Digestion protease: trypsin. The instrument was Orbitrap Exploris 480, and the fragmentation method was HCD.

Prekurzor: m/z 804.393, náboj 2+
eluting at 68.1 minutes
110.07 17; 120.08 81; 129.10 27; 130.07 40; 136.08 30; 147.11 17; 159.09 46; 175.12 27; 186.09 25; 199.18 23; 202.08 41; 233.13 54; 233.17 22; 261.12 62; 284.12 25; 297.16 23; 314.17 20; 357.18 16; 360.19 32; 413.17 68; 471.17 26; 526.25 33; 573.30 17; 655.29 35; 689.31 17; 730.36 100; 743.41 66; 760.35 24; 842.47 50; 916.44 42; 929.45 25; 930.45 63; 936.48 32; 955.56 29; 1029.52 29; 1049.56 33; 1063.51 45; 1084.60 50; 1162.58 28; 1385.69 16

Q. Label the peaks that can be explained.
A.
147.11	y1 +K
730.36	y6
916.44	y7 +W
1063.51	y8 +F
1162.58	y9 +V
186.09	b2 +AN
129.10	y1-H2O
360.19	int(PYV)
471.17	int(PEDE)
120.08	immonium F
136.08	immonium Y
159.09	immonium W

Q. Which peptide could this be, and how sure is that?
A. ANPYVFWPEDEIK (very strong)